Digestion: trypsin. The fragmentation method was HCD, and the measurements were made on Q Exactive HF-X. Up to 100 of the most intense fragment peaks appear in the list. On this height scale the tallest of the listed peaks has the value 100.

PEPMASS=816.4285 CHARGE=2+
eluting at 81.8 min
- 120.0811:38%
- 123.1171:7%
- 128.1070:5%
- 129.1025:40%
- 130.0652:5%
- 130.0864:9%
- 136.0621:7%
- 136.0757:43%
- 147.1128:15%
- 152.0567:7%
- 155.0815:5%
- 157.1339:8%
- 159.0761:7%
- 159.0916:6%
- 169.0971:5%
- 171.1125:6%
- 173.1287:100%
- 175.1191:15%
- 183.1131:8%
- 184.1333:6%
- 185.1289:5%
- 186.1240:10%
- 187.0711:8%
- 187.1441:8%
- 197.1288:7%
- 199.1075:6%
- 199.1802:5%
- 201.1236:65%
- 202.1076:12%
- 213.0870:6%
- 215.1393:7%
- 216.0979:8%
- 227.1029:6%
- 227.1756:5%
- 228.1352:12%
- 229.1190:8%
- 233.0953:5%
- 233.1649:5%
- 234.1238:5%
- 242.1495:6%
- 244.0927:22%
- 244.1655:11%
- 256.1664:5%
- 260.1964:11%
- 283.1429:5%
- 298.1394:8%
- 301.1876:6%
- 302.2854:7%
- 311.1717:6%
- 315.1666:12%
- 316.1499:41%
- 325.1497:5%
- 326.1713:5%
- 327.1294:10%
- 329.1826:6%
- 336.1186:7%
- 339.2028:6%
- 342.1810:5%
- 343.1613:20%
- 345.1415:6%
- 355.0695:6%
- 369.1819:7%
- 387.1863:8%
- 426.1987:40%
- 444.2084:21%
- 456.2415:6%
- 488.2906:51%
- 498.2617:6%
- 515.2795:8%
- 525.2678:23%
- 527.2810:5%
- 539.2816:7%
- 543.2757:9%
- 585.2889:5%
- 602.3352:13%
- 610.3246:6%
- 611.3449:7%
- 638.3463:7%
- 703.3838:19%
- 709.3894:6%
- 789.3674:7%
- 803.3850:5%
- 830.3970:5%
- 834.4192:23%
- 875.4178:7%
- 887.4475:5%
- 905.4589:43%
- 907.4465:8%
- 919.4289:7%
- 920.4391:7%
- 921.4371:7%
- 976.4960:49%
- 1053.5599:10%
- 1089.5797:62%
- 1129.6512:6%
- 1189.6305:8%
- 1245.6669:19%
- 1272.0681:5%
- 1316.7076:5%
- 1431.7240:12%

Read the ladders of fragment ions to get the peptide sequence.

The precursor ion at m/z 816.4285 carries charge 2+, so its neutral mass is 1630.842 Da.

Series: y; read from: C-terminus; start: water plus a proton (19.018):
y1 147.1128: +128.0950 = K
y2 260.1964: +113.0836 = L/I
y4 488.2906: +228.0942 = perhaps D + L/I, or E + V, or M + P, or N + N (order unknown)
y5 602.3352: +114.0446 = N
y6 703.3838: +101.0486 = T
y7 834.4192: +131.0354 = M
y8 905.4589: +71.0397 = A
y9 976.4960: +71.0371 = A
y10 1089.5797: +113.0837 = L/I
y? 1245.6669: +156.0872 = perhaps R, or G + V (order unknown)
y? 1316.7076: +71.0407 = A
y? 1431.7240: +115.0164 = D
Subtracting the last y ion from MH+: 200.13 = perhaps L/I + S, or T + V (order unknown)

b ladder (N-terminus first), start = proton (1.007):
b2 201.1236: +200.1163 = perhaps L/I + S, or T + V (order unknown)
b3 316.1499: +115.0263 = D
b4 387.1863: +71.0364 = A
b5 444.2084: +57.0221 = G
b6 543.2757: +99.0673 = V

So far the sequence reads (200.1163 Da)DAGVLAAMTN(228.0942 Da)LK, with masses in place of the unread parts. L is written for L/I.

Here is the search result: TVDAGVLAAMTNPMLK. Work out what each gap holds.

200.1163 Da is TV, whose residues add up to 200.116.
228.0942 Da is PM, whose residues add up to 228.093.
Calculated mass 1630.842 Da; observed 1630.842 Da.

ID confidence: 0.99
Interpreted peaks: 129.1025 is y1-18; 130.0864 is y1-17; 147.1128 is y1; 157.1339 is int LA-28; 159.0761 is int DA-28; 173.1287 is a2; 183.1131 is b2-18; 185.1289 is int LA; 187.0711 is int DA; 201.1236 is b2; 216.0979 is int TN; 228.1352 is int AGV; 233.0953 is int MT; 244.0927 is int DAG; 256.1664 is int LAA; 260.1964 is y2; 298.1394 is b3-18; 316.1499 is b3; 343.1613 is int VDAG; 387.1863 is b4; 426.1987 is b5-18; 444.2084 is b5; 488.2906 is y4; 515.2795 is a6; 525.2678 is b6-18; 543.2757 is b6; 602.3352 is y5; 638.3463 is b7-18; 703.3838 is y6; 709.3894 is b8-18; 834.4192 is y7; 887.4475 is y8-18; 905.4589 is y8; 976.4960 is y9; 1089.5797 is y10; 1245.6669 is y12; 1316.7076 is y13; 1431.7240 is y14